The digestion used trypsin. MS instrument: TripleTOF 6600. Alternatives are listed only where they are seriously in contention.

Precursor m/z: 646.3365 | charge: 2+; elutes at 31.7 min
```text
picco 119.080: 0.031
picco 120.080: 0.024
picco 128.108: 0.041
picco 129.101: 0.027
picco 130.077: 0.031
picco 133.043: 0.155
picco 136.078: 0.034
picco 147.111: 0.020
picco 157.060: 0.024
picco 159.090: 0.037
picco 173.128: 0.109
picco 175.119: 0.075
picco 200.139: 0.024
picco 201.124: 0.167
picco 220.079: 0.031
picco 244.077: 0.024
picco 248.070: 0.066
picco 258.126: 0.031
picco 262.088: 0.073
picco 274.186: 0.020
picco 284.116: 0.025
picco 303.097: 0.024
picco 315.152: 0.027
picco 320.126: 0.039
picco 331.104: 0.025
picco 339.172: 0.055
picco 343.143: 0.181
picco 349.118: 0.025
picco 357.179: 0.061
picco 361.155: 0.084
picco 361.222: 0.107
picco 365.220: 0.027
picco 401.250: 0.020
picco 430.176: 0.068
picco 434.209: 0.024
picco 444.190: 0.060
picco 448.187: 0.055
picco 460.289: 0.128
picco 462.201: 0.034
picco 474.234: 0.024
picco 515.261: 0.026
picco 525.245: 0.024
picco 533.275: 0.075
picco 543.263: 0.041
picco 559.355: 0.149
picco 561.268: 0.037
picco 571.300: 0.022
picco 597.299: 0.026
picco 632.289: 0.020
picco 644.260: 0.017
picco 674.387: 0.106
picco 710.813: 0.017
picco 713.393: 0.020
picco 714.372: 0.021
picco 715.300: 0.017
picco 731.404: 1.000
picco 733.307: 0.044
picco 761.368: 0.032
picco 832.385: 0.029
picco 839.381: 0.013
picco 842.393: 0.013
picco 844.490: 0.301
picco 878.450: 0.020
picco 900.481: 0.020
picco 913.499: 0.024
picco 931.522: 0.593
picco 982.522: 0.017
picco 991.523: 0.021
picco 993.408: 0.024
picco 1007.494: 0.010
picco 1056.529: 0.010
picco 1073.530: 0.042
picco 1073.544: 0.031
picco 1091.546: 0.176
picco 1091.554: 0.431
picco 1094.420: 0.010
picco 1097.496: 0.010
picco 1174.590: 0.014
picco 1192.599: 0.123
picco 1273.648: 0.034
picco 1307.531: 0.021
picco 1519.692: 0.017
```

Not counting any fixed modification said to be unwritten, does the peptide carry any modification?
Yes. To report: carbamidomethylation on C3.

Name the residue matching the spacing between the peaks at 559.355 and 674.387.
The residue matching the gap of 115.032 is aspartate (D), residue mass 115.027.

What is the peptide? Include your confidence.
VTC(cam)SLGDVVSVR [secure]

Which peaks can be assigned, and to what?
175.119: y(1) | 274.186: y(2) | 361.222: y(3) | 460.289: y(4) | 559.355: y(5) | 674.387: y(6) | 731.404: y(7) | 844.490: y(8) | 931.522: y(9) | 1091.554: y(10) | 1192.599: y(11) | 201.124: b(2) | 361.155: b(3) | 448.187: b(4) | 561.268: b(5) | 832.385: b(8) | 713.393: y(7)-H2O | 714.372: y(7)-NH3 | 913.499: y(9)-H2O | 1073.544: y(10)-H2O | 1174.590: y(11)-H2O | 343.143: b(3)-H2O | 430.176: b(4)-H2O | 543.263: b(5)-H2O | 715.300: b(7)-H2O | 173.128: a(2) | 533.275: a(5) | 244.077: int(TC(cam)-H2O) | 248.070: int(C(cam)S) | 262.088: int(TC(cam)) | 349.118: int(TC(cam)S) | 462.201: int(TC(cam)SL) | 133.043: immonium C(cam)

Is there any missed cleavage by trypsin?
Count: 0.

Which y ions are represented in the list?
y1, y2, y3, y4, y5, y6, y7, y8, y9, y10 and y11.

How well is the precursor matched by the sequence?
-1.3 ppm, based on a calculated m/z of 646.3374.